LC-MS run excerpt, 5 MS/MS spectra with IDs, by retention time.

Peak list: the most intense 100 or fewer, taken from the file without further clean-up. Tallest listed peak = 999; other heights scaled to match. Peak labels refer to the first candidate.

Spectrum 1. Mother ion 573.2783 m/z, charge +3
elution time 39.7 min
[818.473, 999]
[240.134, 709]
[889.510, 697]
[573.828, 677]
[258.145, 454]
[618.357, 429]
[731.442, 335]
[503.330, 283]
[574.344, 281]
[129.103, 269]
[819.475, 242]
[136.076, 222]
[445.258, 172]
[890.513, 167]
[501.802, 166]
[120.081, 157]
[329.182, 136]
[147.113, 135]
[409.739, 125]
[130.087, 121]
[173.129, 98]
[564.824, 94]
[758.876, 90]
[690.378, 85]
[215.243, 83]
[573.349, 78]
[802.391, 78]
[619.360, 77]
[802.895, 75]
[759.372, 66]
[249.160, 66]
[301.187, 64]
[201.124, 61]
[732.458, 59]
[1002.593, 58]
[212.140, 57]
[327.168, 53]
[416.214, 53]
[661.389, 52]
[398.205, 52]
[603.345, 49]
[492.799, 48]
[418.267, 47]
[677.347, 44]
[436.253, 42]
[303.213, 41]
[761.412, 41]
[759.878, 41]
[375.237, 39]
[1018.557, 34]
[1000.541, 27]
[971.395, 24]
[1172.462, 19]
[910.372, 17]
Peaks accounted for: y(1)+ +K = 147.113 | y(4)+ +ASL = 418.267 | y(6)+ +DK = 661.389 | y(11)++ = 677.347 | y(12)++ +Y = 758.876 | y(13)++ +S = 802.391 | b(7)+ = 910.372 | b(9)+ +FD = 1172.462 | y(1)-H2O+ = 129.103 | y(1)-NH3+ = 130.087 | y(4)-NH3++ = 201.124 | imm. F = 120.081 | imm. Y = 136.076 | y(12)++ isotope = 759.372 | y(12)++ 2nd isotope = 759.878 | y(13)++ isotope = 802.895
Assignment: NSYEREMFDKASLK
Confidence: 90%
Molecular formula: C74H116N20O25S | Share of listed intensity explained: 17% | Backbone bonds with an ion: 8 of 13 | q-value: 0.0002 | Residues the ladder does not order: E4-M7, A11-L13

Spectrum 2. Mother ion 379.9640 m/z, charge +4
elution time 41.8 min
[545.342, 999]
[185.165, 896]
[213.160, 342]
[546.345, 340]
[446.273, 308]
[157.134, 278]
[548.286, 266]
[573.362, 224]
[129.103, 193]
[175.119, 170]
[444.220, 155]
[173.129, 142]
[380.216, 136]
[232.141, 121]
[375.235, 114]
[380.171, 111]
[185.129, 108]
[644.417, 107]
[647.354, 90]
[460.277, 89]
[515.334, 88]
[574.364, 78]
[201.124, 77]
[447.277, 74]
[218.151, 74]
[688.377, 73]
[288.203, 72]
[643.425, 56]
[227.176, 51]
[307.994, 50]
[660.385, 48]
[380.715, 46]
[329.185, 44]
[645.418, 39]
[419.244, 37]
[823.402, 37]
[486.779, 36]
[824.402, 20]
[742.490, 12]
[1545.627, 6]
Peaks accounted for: y(1)+ +R = 175.119 | y(2)+ +I = 288.203 | y(4)+ +NI = 515.334 | y(5)+ +K = 643.425 | y(6)+ +V = 742.490 | y(8)++ +DD = 486.779
Assignment: TKDVTDDVKNIIR
Confidence: 90%
Molecular formula: C64H113N19O23 | Share of listed intensity explained: 7% | Backbone bonds with an ion: 6 of 12 | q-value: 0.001 | Residues the ladder does not order: T1-T5, N10-I11

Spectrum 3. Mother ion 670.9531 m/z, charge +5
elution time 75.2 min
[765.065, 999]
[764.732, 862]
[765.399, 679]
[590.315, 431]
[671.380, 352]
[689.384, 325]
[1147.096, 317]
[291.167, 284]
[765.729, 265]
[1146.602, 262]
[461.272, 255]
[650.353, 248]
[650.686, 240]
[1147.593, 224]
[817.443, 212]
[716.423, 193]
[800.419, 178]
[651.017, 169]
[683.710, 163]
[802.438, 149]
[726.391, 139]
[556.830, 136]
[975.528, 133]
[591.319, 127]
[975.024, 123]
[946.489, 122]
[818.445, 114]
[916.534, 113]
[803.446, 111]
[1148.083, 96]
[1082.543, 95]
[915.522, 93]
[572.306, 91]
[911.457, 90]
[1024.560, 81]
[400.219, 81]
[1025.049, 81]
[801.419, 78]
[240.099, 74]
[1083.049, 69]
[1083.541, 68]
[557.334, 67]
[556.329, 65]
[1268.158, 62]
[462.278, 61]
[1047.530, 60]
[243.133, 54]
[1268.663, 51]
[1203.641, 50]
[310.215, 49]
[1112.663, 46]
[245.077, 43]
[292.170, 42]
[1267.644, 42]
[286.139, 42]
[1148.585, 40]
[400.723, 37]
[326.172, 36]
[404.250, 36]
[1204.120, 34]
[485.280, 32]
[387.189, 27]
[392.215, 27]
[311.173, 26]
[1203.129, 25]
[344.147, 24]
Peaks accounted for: y(3)+ +SGK = 291.167 | y(4)+ +I = 404.250 | y(5)+ +G = 461.272 | y(6)+ +E = 590.315 | y(7)+ +V = 689.384 | y(8)+ +Q = 817.443 | y(9)+ +E = 946.489 | b(12)++ = 716.423 | b(17)++ = 975.024 | b(17)+++ = 650.353 | b(18)++ +V = 1024.560 | b(19)+++ +E = 726.391 | b(20)++ +D = 1146.602 | b(20)+++ = 764.732 | b(21)++ +L = 1203.129 | y(6)-H2O+ = 572.306 | y(8)-NH3+ = 800.419 | y(8)-H2O++ = 400.219 | b(3)-NH3+ = 311.173 | EL internal = 243.133 | ED internal = 245.077 | VEG internal = 286.139 | VED internal = 344.147 | EGIS internal = 387.189 | y(3)+ isotope = 292.170 | y(8)-H2O++ isotope = 400.723 | y(5)+ isotope = 462.278 | y(6)+ isotope = 591.319 | b(17)+++ isotope = 650.686 | b(17)+++ 2nd isotope = 651.017 | b(20)+++ isotope = 765.065 | b(20)+++ 2nd isotope = 765.399 | b(20)+++ 3rd isotope = 765.729 | y(8)-NH3+ isotope = 801.419 | y(8)+ isotope = 818.445 | b(17)++ isotope = 975.528 | b(20)++ isotope = 1147.096 | b(20)++ 2nd isotope = 1147.593 | b(21)++ isotope = 1203.641
Assignment: KAQLIVGWRELHGPFSEVEDLEQVEGISGK
Confidence: 90%
Molecular formula: C150H236N40O47 | Share of listed intensity explained: 77% | Backbone bonds with an ion: 12 of 29 | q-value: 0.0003 | Residues the ladder does not order: K1-H12, G13-E17, S28-K30

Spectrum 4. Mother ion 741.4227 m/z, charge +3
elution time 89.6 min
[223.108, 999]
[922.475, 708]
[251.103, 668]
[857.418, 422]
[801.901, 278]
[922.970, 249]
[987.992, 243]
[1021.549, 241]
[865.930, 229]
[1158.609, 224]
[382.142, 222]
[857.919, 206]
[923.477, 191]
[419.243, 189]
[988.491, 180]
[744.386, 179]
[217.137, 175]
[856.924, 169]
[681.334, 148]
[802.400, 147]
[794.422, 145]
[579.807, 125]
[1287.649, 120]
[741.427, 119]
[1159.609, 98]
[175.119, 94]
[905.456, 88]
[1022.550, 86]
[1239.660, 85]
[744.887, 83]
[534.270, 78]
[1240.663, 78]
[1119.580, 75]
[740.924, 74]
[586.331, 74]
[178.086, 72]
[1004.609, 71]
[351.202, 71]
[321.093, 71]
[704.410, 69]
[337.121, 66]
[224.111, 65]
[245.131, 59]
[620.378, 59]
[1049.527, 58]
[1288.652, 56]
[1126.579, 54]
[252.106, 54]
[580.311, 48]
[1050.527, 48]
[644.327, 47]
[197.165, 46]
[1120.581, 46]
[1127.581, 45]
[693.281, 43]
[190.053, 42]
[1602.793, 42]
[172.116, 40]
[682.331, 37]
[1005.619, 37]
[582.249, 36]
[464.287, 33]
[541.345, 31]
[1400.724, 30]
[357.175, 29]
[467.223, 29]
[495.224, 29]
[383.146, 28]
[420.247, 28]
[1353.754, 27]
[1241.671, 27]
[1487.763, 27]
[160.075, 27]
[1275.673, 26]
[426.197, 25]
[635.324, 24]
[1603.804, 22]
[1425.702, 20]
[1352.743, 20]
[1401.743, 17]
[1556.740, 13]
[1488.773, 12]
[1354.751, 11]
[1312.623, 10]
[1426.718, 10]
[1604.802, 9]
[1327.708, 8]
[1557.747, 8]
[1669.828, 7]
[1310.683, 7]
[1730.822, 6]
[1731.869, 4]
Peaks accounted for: y(3)+ +FGK = 351.202 | y(4)+ +L = 464.287 | y(6)+ +GV = 620.378 | y(10)+ = 1004.609 | b(5)+ = 541.345 | b(6)+ +Y = 704.410 | b(10)+ = 1119.580 | b(12)+ +VG = 1275.673 | precursor+++ = 741.427 | y(10)+ isotope = 1005.619 | b(10)+ isotope = 1120.581
Assignment: RITLGYTQADVGLTLGVLFGK
Confidence: 90%
Molecular formula: C102H168N26O29 | Share of listed intensity explained: 7% | Backbone bonds with an ion: 8 of 20 | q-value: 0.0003 | Residues the ladder does not order: R1-G5, T7-D10, L13-L15, G16-V17, F19-K21
Further peaks fit a co-eluting peptide: SYMLQDSLEHVQLFDLMR, charge 3, m/z 742.36; its peaks: y(1)+ = 175.119 | b(2)+ = 251.103 | b(3)+ = 382.142 | y(3)+ = 419.243 | b(4)+ = 495.224 | y(4)+ = 534.270 | y(6)+ = 794.422 | y(8)+ = 1021.549 | y(9)+ = 1158.609 | y(10)+ = 1287.649 | y(12)+ = 1487.763 | y(13)+ = 1602.793

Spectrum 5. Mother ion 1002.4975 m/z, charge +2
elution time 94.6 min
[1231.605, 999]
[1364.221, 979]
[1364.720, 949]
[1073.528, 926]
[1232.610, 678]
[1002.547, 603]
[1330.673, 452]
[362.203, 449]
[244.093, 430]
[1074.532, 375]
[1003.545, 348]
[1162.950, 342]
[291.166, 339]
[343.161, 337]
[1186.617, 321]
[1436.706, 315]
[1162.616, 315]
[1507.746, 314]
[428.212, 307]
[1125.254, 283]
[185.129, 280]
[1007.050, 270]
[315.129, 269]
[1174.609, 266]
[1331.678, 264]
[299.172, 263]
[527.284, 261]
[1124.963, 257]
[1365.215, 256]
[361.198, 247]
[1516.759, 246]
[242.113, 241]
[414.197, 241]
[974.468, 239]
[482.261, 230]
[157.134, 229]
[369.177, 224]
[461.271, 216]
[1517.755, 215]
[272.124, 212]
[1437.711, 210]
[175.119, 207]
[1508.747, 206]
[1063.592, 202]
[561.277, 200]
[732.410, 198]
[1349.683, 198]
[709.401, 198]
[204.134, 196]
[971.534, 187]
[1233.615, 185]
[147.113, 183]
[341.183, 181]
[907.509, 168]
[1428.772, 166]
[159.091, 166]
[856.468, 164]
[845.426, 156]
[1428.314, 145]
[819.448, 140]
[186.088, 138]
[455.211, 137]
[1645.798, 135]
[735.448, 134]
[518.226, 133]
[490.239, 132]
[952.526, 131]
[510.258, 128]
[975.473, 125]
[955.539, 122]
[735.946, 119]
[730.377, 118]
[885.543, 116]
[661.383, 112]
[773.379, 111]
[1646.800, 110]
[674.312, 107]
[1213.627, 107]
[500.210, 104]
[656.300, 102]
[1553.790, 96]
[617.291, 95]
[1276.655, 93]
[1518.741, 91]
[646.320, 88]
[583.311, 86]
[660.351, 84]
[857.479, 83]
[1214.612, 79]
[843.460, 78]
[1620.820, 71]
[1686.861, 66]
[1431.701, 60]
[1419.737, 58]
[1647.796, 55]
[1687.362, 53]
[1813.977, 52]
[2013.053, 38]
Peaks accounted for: y(1)+ +R = 175.119 | y(2)+ +W = 361.198 | y(3)+ +E = 490.239 | y(4)+ +A = 561.277 | y(5)+ +V = 660.351 | y(7)+ +NA = 845.426 | y(8)+ +E = 974.468 | y(11)+ +GSL = 1231.605 | y(12)+ +V = 1330.673 | y(13)+ +W = 1516.759 | y(14)+ +E = 1645.798 | b(6)+ = 674.312 | b(7)+ +V = 773.379 | b(3)-H2O+ = 242.113 | b(4)-H2O+ = 341.183 | b(6)-H2O+ = 656.300 | a(6)+ = 646.320 | ENA internal = 315.129 | ENAV internal = 414.197 | LENA internal = 428.212 | imm. W = 159.091 | y(8)+ isotope = 975.473 | y(11)+ isotope = 1232.610 | y(11)+ 2nd isotope = 1233.615 | y(12)+ isotope = 1331.678 | y(13)+ isotope = 1517.755 | y(14)+ isotope = 1646.800 | y(14)+ 2nd isotope = 1647.796
Assignment: ASTVEWVGSLENAVAEWR
Confidence: 99%
Molecular formula: C89H134N24O29 | Share of listed intensity explained: 29% | Backbone bonds with an ion: 11 of 17 | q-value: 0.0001 | Residues the ladder does not order: A1-V4, G8-L10, N12-A13

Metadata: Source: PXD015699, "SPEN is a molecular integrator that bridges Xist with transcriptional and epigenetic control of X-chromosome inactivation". The sample material stems from Mus musculus. The protease here was trypsin. The mass spectrometer used was Q Exactive HF-X, with HCD as the fragmentation method.